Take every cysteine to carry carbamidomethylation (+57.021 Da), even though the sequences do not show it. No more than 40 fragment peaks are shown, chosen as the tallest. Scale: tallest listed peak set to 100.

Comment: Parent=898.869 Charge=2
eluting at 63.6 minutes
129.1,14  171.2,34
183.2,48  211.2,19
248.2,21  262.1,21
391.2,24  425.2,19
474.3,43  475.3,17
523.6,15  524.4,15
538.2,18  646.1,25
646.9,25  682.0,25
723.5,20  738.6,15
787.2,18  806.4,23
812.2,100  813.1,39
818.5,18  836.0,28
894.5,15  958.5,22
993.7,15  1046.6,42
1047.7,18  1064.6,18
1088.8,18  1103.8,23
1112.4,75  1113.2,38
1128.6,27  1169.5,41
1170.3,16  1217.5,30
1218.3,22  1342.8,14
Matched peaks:
mz,ion
958.5,y8
1128.6,y10
262.1,b2
391.2,b3
538.2,b4
723.5,b6-NH3
Peptide candidates: {"M(ox)NEFMAVDTSGEFM(ox)R": "tentative, 60%", "M(ox)NEFM(ox)AVDTSGEFMR": "speculative, 30%"}
The doubt is over which residue is modified.
Source protein: protein-serine/threonine phosphatase (PP2CHN, S8F9U5) | Neutral mass: 1795.723 Da

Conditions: Sample source (organism): Toxoplasma gondii. The digesting enzyme was trypsin. Run on Orbitrap Eclipse. MS2 resolution: low (0.5 m/z tolerance).